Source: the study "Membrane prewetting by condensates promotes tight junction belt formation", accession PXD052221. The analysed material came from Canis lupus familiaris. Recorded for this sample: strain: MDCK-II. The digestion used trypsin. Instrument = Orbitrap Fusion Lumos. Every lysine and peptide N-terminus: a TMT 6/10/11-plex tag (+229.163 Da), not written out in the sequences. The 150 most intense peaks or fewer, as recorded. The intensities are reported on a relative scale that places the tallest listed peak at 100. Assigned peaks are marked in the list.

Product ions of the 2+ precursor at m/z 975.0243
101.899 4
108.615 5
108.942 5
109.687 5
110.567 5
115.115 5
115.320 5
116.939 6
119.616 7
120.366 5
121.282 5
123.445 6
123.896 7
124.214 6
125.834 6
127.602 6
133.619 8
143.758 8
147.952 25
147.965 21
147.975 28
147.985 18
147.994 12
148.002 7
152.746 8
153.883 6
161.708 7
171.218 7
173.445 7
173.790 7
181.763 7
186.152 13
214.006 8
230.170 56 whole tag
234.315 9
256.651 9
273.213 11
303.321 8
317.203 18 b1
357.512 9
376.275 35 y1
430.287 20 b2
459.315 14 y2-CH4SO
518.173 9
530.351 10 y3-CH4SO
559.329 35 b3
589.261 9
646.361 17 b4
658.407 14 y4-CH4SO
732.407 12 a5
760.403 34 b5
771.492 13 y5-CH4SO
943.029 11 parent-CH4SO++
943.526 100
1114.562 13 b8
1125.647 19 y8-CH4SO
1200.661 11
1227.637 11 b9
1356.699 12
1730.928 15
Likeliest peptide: SLESNPEQLQAM(ox)K (99%)
Mods: oxidation on M12
Formula: C77[13C]8H143N19[15N]2O28S
Calculated monoisotopic mass: 1948.0341 Da
Backbone bonds with an ion: 8 of 12
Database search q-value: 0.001
From protein: RNA helicase (MOV10, A0A8C0P8I6)
Organism: Canis lupus
Stretches of unproven order: P6-Q8, Q10-M12